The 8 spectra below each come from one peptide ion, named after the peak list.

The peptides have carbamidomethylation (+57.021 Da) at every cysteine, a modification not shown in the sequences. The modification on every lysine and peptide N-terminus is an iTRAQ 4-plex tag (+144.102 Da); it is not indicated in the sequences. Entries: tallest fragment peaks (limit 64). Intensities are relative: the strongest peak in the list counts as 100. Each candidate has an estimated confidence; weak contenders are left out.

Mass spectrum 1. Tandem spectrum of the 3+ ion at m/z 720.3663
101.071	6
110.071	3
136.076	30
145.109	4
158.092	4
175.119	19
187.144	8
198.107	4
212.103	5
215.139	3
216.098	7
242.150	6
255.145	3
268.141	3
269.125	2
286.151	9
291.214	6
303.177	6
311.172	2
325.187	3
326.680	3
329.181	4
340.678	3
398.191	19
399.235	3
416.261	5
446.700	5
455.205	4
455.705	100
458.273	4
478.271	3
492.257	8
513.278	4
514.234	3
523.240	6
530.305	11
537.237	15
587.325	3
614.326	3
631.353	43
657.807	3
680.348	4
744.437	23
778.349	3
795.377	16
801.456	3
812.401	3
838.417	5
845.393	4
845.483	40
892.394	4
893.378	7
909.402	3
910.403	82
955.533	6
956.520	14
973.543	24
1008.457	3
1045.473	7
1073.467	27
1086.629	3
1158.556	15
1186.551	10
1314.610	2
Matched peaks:
* 175.12 = y1 +R
* 303.18 = y2 +Q
* 416.26 = y3 +I
* 530.31 = y4 +N
* 631.35 = y5 +T
* 744.44 = y6 +I
* 845.48 = y7 +T
* 973.54 = y8 +Q
* 1086.63 = y9 +L
* 680.35 = b4
* 340.68 = b4(2+)
* 795.38 = b5 +D
* 398.19 = b5(2+)
* 910.40 = b6 +D
* 455.71 = b6(2+)
* 1073.47 = b7 +Y
* 537.24 = b7(2+)
* 1186.55 = b8 +L
* 1314.61 = b9 +Q
* 657.81 = b9(2+)
* 158.09 = y1-17
* 286.15 = y2-17
* 399.24 = y3-17
* 513.28 = y4-17
* 614.33 = y5-17
* 955.53 = y8-18
* 956.52 = y8-17
* 478.27 = y8-18(2+)
* 778.35 = b5-17
* 892.39 = b6-18
* 893.38 = b6-17
* 446.70 = b6-18(2+)
* 1045.47 = a7
* 1158.56 = a8
* 187.14 = internal-TI-28
* 215.14 = internal-TI
* 216.10 = internal-TN
* 242.15 = internal-LQ
* 311.17 = internal-ITN-18
* 329.18 = internal-ITN
* 101.07 = imm. Q
* 136.08 = imm. Y
* 145.11 = tag ion
Peptide call: RYSEDDYLQTITNIQR, probability 99%

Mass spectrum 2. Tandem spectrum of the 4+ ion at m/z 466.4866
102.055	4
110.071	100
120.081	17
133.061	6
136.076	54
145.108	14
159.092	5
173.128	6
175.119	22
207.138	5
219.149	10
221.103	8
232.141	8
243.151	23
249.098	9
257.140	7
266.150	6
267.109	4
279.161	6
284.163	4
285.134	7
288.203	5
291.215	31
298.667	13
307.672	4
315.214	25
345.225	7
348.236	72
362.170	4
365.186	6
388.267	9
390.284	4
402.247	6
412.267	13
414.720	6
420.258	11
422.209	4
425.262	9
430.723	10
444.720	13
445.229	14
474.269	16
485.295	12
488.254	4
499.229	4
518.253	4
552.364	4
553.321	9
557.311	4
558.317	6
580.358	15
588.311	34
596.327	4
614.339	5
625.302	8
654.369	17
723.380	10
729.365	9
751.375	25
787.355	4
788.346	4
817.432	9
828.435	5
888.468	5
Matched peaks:
* 291.22 = y1 +K
* 348.24 = y2 +G
* 485.30 = y3 +H
* 243.15 = y3(2+)
* 614.34 = y4 +E
* 307.67 = y4(2+)
* 729.37 = y5 +D
* 365.19 = y5(2+)
* 828.44 = y6 +V
* 414.72 = y6(2+)
* 488.25 = y7(2+) +F
* 232.14 = b1 +S
* 345.23 = b2 +L
* 474.27 = b3 +E
* 588.31 = b4 +N
* 751.38 = b5 +Y
* 444.72 = b6(2+) +H
* 518.25 = b7(2+) +F
* 625.30 = b9(2+) +VD
* 596.33 = y4-18
* 298.67 = y4-18(2+)
* 723.38 = a5
* 249.10 = internal-EH-18
* 257.14 = internal-HF-28
* 267.11 = internal-EH
* 285.13 = internal-HF
* 362.17 = internal-FVD
* 499.23 = internal-HFVD
* 102.06 = imm. E
* 110.07 = imm. H
* 120.08 = imm. F
* 136.08 = imm. Y
* 145.11 = tag ion
Peptide call: SLENYHFVDEHGK, probability 99%

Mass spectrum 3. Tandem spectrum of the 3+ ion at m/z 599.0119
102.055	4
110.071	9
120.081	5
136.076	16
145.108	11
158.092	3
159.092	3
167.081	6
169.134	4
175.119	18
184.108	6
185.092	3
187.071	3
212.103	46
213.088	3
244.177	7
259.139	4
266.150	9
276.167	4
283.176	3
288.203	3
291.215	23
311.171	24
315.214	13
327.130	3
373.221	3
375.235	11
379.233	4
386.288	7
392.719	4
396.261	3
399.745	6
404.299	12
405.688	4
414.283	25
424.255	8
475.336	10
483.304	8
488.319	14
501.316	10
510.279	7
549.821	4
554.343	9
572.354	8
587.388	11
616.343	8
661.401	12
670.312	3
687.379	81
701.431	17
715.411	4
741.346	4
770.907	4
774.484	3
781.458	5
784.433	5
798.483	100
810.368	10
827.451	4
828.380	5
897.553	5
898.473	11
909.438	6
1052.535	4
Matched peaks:
* 175.12 = y1 +R
* 276.17 = y2 +T
* 375.24 = y3 +V
* 488.32 = y4 +I
* 587.39 = y5 +V
* 701.43 = y6 +N
* 798.48 = y7 +P
* 399.75 = y7(2+)
* 897.55 = y8 +V
* 244.18 = b1 +V
* 315.21 = b2 +A
* 414.28 = b3 +V
* 501.32 = b4 +S
* 572.35 = b5 +A
* 687.38 = b6 +D
* 784.43 = b7 +P
* 898.47 = b8 +N
* 158.09 = y1-17
* 259.14 = y2-17
* 781.46 = y7-17
* 483.30 = b4-18
* 554.34 = b5-18
* 386.29 = a3
* 184.11 = internal-PN-28
* 185.09 = internal-DP-28
* 187.07 = internal-AD
* 212.10 = internal-PN
* 213.09 = internal-DP
* 311.17 = internal-PNV
* 327.13 = internal-DPN
* 424.26 = internal-PNVI
* 145.11 = tag ion
Peptide call: VAVSADPNVPNVIVTR, probability 99%

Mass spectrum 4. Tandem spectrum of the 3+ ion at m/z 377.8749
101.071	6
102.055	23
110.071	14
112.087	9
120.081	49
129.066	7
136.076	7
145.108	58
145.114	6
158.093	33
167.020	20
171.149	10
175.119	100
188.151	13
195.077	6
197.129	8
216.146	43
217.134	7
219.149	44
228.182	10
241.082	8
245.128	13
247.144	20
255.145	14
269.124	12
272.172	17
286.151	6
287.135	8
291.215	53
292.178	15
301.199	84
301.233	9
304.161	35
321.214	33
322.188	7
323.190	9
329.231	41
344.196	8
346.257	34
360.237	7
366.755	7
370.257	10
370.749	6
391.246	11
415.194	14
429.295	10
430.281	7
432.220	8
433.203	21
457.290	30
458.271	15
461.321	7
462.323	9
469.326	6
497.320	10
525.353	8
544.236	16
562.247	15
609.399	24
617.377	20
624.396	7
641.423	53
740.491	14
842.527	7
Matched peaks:
* 175.12 = y1 +R
* 304.16 = y2 +E
* 433.20 = y3 +E
* 562.25 = y4 +E
* 216.15 = b1 +A
* 329.23 = b2 +L
* 457.29 = b3 +Q
* 158.09 = y1-17
* 286.15 = y2-18
* 287.14 = y2-17
* 415.19 = y3-18
* 544.24 = y4-18
* 188.15 = a1
* 301.23 = a2
* 429.30 = a3
* 101.07 = imm. Q
* 102.06 = imm. E
* 112.09 = imm. R-17
* 145.11 = tag ion
Peptide call: ALQLEEER, probability 99%

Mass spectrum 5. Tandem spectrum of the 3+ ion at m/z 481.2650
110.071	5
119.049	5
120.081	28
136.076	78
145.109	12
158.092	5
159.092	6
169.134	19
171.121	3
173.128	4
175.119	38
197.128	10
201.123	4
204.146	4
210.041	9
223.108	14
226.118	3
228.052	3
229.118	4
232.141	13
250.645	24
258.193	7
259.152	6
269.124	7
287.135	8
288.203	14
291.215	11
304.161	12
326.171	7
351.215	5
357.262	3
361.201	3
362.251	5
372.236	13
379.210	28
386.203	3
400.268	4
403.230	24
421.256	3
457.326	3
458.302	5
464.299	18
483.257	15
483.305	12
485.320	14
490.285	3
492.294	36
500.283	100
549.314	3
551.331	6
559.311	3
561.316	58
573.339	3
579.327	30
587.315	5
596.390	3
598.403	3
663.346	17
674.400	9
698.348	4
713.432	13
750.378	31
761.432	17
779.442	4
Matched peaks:
* 175.12 = y1 +R
* 304.16 = y2 +E
* 403.23 = y3 +V
* 500.28 = y4 +P
* 250.65 = y4(2+)
* 663.35 = y5 +Y
* 750.38 = y6 +S
* 232.14 = b1 +S
* 379.21 = b2 +F
* 492.29 = b3 +L
* 579.33 = b4 +S
* 779.44 = b6 +IS
* 158.09 = y1-17
* 287.14 = y2-17
* 386.20 = y3-17
* 483.26 = y4-17
* 361.20 = b2-18
* 561.32 = b4-18
* 674.40 = b5-18
* 761.43 = b6-18
* 204.15 = a1
* 351.22 = a2
* 464.30 = a3
* 551.33 = a4
* 169.13 = internal-PV-28
* 173.13 = internal-LS-28
* 197.13 = internal-PV
* 201.12 = internal-LS
* 229.12 = internal-VE
* 326.17 = internal-PVE
* 120.08 = imm. F
* 136.08 = imm. Y
* 145.11 = tag ion
Peptide call: SFLSISYPVER, probability 99%

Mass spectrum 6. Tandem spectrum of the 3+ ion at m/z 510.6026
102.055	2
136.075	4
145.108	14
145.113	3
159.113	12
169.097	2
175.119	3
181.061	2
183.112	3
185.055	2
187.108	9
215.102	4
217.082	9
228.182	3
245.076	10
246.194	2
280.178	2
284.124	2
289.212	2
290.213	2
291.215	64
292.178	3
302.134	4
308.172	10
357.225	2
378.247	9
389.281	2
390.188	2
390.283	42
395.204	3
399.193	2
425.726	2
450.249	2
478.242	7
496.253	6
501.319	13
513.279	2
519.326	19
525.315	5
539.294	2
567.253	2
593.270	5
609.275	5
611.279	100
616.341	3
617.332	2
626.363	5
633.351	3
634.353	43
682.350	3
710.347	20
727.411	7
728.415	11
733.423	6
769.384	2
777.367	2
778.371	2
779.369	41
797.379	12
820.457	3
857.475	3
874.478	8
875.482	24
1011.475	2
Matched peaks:
* 291.22 = y1 +K
* 390.28 = y2 +V
* 519.33 = y3 +E
* 634.35 = y4 +D
* 733.42 = y5 +V
* 820.46 = y6 +S
* 308.17 = b1 +Y
* 395.20 = b2 +S
* 496.25 = b3 +T
* 611.28 = b4 +D
* 710.35 = b5 +V
* 797.38 = b6 +S
* 1011.48 = b8 +VD
* 501.32 = y3-18
* 616.34 = y4-18
* 617.33 = y4-17
* 478.24 = b3-18
* 593.27 = b4-18
* 779.37 = b6-18
* 280.18 = a1
* 682.35 = a5
* 769.38 = a6
* 159.11 = internal-VS-28
* 169.10 = internal-VS-18
* 187.11 = internal-VS
* 215.10 = internal-DV
* 217.08 = internal-TD
* 245.08 = internal-DE
* 284.12 = internal-DVS-18
* 302.13 = internal-DVS
* 102.06 = imm. E
* 136.08 = imm. Y
* 145.11 = tag ion
Peptide call: YSTDVSVDEVK, probability 99%

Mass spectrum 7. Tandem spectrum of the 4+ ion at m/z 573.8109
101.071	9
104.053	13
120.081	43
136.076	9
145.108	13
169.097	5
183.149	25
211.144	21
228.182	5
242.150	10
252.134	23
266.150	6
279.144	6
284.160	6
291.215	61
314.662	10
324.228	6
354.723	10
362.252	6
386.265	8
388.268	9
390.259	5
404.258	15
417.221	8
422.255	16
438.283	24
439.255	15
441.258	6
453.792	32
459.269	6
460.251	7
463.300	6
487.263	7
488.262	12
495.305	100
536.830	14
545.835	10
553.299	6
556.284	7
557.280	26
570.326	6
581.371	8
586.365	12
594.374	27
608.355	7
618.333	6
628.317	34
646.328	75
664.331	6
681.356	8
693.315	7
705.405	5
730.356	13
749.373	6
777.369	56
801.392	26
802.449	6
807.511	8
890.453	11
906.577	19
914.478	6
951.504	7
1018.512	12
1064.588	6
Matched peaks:
* 291.22 = y1 +K
* 438.28 = y2 +F
* 495.31 = y3 +G
* 594.37 = y4 +V
* 951.50 = y7 +DNQ
* 1064.59 = y8 +L
* 417.22 = b4
* 488.26 = b5 +A
* 646.33 = b7 +SA
* 777.37 = b8 +M
* 890.45 = b9 +L
* 1018.51 = b10 +Q
* 705.41 = y5-17
* 557.28 = b6-18
* 628.32 = b7-18
* 618.33 = a7
* 749.37 = a8
* 183.15 = internal-PL-28
* 211.14 = internal-PL
* 242.15 = internal-LQ
* 324.23 = internal-PLL
* 439.26 = internal-PLLD
* 553.30 = internal-PLLDN
* 681.36 = internal-PLLDNQ
* 101.07 = imm. Q
* 104.05 = imm. M
* 120.08 = imm. F
* 145.11 = tag ion
Peptide call: AGGSASAMLQPLLDNQVGFK, probability 99%

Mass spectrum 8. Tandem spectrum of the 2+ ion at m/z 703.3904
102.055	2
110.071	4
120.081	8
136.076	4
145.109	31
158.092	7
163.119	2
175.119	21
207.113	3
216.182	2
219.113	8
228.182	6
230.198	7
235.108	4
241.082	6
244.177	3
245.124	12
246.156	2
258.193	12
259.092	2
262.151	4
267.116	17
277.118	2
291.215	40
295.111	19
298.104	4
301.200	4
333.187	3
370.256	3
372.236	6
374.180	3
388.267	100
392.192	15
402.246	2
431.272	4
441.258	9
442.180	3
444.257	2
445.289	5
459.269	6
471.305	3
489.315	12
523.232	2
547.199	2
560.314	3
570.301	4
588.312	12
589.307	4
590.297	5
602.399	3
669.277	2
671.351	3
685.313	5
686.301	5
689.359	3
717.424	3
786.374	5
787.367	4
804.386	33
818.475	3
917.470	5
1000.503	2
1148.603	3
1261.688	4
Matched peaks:
* 291.22 = y1 +K
* 388.27 = y2 +P
* 489.32 = y3 +T
* 602.40 = y4 +I
* 717.42 = y5 +D
* 818.48 = y6 +T
* 258.19 = b1 +L
* 372.24 = b2 +N
* 459.27 = b3 +S
* 588.31 = b4 +E
* 689.36 = b5 +T
* 804.39 = b6 +D
* 917.47 = b7 +I
* 370.26 = y2-18
* 471.31 = y3-18
* 441.26 = b3-18
* 570.30 = b4-18
* 671.35 = b5-18
* 786.37 = b6-18
* 787.37 = b6-17
* 1000.50 = b8-18
* 230.20 = a1
* 431.27 = a3
* 560.31 = a4
* 102.06 = imm. E
* 145.11 = tag ion
Peptide call: LNSETDITPK, probability 99%

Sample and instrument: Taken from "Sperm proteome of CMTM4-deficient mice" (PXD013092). Source species: Mus musculus. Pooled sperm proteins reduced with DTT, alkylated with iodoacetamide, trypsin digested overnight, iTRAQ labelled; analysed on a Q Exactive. Experimental condition: material: sperm; itraq mix: Cmtm4 knockout and wild type. The enzyme used for digestion was trypsin. Acquisition was done on Q Exactive.